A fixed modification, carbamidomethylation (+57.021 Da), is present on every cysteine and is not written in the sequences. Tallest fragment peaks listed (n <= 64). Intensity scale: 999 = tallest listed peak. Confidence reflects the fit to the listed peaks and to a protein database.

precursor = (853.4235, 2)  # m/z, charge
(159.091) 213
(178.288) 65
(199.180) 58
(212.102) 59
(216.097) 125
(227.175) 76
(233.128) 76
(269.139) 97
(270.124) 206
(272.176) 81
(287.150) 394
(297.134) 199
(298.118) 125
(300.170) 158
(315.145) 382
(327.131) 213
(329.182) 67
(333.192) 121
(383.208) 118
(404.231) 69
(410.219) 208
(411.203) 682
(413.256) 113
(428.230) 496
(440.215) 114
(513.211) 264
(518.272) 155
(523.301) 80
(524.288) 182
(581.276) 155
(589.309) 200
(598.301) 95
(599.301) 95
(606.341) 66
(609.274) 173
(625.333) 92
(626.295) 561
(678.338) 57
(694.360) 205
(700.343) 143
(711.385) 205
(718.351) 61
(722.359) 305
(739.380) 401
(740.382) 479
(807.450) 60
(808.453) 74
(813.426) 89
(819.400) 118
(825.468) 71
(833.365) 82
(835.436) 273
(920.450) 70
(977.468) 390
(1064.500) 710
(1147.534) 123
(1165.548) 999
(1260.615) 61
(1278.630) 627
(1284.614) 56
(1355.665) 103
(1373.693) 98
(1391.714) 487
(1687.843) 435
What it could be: {"QWLLTSGTTEANAWK": 0.90}
Modifications: none
Molecular formula: C77H116N20O24
Precursor error: -8.6 ppm
Intensity explained: 61%
Bonds covered: 12 of 14
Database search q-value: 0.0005
Protein match: Streptavidin (P22629)
Organism: Streptomyces avidinii
Precursor neutral mass: 1704.832 Da
Order taken from the database: Q1-W2, W14-K15
Peaks accounted for: 159.091 [imm. W] | 199.180 [int LL-CO] | 227.175 [int LL] | 272.176 [int WL-CO] | 287.150 [a2] | 297.134 [b2-H2O] | 298.118 [b2-NH3] | 300.170 [int WL] | 315.145 [b2] | 333.192 [y2] | 404.231 [y3] | 410.219 [b3-H2O] | 411.203 [b3-NH3] | 413.256 [int WLL] | 428.230 [b3] | 518.272 [y4] | 523.301 [b4-H2O] | 524.288 [b4-NH3] | 589.309 [y5] | 625.333 [b5-NH3] | 700.343 [y6-H2O] | 711.385 [b6-H2O] | 718.351 [y6] | 819.400 [y7] | 920.450 [y8] | 977.468 [y9] | 1064.500 [y10] | 1147.534 [y11-H2O] | 1165.548 [y11] | 1260.615 [y12-H2O] | 1278.630 [y12] | 1284.614 [b12-H2O] | 1355.665 [b13-H2O] | 1391.714 [y13]

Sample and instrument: Species sampled: Mus musculus. Recorded for this sample: strain: EGFP-SSC cell line; material: spermatogonial stem cell lysate; treatment: H3S10ph peptide bait; time: 48 h differentiation co-culture; extract: biotin-streptavidin peptide pull-down, on-bead digest. The protease here was trypsin. The mass spectrometer used for acquisition was Orbitrap Fusion Lumos. Note that fragments of known charge are reported as if singly charged.